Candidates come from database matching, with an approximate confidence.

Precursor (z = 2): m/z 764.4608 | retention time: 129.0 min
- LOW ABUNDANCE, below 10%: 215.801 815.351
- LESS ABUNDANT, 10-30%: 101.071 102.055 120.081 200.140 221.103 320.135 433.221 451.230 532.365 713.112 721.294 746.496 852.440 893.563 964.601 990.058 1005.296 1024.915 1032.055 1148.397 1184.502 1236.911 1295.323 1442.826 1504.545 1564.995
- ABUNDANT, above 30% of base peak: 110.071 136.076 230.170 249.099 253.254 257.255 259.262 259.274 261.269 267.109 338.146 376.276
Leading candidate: EHALLAFTLGVK[+229.1629] (very strong)
Molecular formula: C69[13C]4H119N16[15N]O18
Calculated mass: 1526.9024 Da
Share of listed intensity explained: 47%
Bonds covered: 8 of 11
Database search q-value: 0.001
Neutral mass: 1526.907 Da
Residues whose order the peaks leave open: E1-H2, T8-L9, G10-V11
Peak assignments: 376.276 y1, 532.365 y3, 746.496 y5, 893.563 y6, 964.601 y7, 267.109 b2, 338.146 b3, 451.230 b4, 249.099 b2-H2O, 320.135 b3-H2O, 433.221 b4-H2O, 102.055 a1, 110.071 H immonium, 120.081 F immonium, 230.170 cleaved tag

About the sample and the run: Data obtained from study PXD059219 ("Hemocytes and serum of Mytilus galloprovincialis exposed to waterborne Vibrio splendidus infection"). Sample organism: Mytilus galloprovincialis. Mediterranean mussels were challenged with waterborne Vibrio splendidus for 24 hours and hemolymph proteomes were compared with unchallenged controls. Hemocytes and serum were analysed separately, each as a TMT 10-plex of 5 control and 5 infected pools, fractionated into 8 high-pH fractions. Sample details: run type: fraction series; material: hemocytes; tmt mix: 5 control and 5 Vibrio splendidus infected pools; fraction: high pH fraction 6. The sample was digested using trypsin. MS instrument: LTQ Orbitrap Elite.